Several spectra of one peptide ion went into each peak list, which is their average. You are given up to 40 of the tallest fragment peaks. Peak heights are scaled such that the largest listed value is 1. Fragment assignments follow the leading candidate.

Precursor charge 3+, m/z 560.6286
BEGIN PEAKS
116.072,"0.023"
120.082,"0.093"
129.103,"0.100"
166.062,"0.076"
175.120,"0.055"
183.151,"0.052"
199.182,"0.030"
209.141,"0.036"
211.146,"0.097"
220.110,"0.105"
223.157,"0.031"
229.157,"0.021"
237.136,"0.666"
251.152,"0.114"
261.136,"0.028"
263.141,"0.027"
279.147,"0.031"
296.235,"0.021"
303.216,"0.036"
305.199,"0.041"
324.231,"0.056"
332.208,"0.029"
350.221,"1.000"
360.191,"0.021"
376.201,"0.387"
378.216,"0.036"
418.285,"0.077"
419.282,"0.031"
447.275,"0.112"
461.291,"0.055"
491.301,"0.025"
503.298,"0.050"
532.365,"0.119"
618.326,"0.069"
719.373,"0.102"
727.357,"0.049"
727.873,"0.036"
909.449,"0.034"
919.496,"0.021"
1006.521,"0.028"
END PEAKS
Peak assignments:
175.12,y1
303.22,y2
503.30,y4
618.33,y5
719.37,y6
360.19,y6^2
919.50,y8
1006.52,y9
120.08,immonium F
First choice: (carb)-GAFNKLSSLTDAEKR
Match confidence: 0.80
Next best: GAFNK(carb)LSSLTDAEKR, probability 0.05
Positional isomers that this scan does not fully resolve.

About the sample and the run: Sample species: Escherichia coli. Ions fragmented via HCD.